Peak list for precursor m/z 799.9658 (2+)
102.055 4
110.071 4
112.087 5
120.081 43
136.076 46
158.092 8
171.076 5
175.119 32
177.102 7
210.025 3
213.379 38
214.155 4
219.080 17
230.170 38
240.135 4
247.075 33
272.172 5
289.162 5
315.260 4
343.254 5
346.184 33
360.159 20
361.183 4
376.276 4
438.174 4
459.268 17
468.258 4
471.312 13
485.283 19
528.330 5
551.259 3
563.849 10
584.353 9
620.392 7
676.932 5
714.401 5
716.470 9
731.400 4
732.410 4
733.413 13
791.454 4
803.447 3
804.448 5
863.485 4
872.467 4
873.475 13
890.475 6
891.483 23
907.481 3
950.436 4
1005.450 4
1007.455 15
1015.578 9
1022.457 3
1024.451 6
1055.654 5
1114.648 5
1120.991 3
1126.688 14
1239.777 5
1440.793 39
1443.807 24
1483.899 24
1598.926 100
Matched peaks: 112.087 [immonium R-NH3]; 158.092 [y1-NH3]; 175.119 [y1]; 219.080 [a2]; 230.170 [tag ion]; 240.135 [internal PAA]; 247.075 [b2]; 360.159 [b3]; 468.258 [y5-NH3]; 471.312 [y7++]; 485.283 [y5]; 528.330 [y8++]; 563.849 [y9++]; 584.353 [y6]; 620.392 [y10++]; 676.932 [y11++]; 791.454 [precursor-NH3++]; 1015.578 [b7]; 1055.654 [y8]; 1114.648 [b8]; 1126.688 [y9]; 1239.777 [y10]; 1483.899 [y12]; 1598.926 [precursor]
Assignment: DMLLANK(+229.16)VPAAAR
Probability: 99%
Lower-ranked matches: n/a
Formula: C67[13C]4H124N19[15N]O19S; Precursor mass error: -0.4 ppm; Intensity explained: 48%; Bonds covered: 9 of 12; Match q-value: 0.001

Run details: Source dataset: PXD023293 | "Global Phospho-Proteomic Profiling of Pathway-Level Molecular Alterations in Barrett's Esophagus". Biological source: Homo sapiens. Experimental condition: material: esophageal biopsy; multiplexed: Barrett's esophagus, paired adjacent normal and non-Barrett's control biopsies. Protein cleavage by trypsin. MS instrument: Q Exactive HF-X. Peaks come from MaxQuant's processed lists, in which most multiply charged fragments are given as 1+.